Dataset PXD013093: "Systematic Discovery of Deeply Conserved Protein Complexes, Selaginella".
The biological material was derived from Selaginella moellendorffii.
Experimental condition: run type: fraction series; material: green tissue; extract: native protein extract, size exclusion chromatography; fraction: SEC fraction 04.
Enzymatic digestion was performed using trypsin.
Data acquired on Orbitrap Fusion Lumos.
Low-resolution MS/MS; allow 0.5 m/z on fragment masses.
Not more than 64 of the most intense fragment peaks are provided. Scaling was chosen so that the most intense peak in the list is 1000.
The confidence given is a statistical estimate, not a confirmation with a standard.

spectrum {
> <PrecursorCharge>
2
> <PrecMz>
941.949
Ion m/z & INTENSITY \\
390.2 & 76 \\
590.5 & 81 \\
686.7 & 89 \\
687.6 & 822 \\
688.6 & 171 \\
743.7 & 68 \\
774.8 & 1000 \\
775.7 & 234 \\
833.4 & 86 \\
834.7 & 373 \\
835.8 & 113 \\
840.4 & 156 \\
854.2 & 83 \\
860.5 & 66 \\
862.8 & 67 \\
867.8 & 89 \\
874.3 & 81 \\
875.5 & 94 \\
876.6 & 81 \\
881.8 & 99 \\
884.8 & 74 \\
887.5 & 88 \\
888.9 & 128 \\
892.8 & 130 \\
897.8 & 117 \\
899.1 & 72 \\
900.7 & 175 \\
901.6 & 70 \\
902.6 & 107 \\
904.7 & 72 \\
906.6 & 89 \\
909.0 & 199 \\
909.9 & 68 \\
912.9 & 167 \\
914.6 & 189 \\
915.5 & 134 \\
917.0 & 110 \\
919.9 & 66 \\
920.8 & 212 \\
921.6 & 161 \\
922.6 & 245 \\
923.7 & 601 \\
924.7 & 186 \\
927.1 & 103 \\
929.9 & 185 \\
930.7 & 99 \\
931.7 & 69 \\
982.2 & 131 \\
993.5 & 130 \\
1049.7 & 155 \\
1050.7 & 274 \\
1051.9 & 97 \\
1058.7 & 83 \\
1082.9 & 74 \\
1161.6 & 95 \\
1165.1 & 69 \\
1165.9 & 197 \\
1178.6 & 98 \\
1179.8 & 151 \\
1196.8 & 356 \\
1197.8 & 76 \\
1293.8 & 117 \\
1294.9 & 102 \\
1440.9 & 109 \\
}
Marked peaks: y7+ at 687.6, y8+ at 834.7, b10+ at 1196.8, y10+ at 1050.7, y11+ at 1165.9, y7+ isotope at 688.6, b9+ at 1049.7, y16++ at 892.8, y12+ at 1293.8, y8+ isotope at 835.8, y13+ at 1440.9, b8-H2O+ at 902.6, y12+ isotope at 1294.9, b10-H2O+ at 1178.6, b7+ at 833.4, b5+ or y6+ at 590.5, b10+ isotope at 1197.8
Potential peptides:
#1 VSQQFQDSEFPSLSGAR (almost certain, 99%)
Modified residues: none
Chemical formula: C81H123N23O29
Cleavages seen: 7 of 16
Precursor neutral mass: 1881.883 Da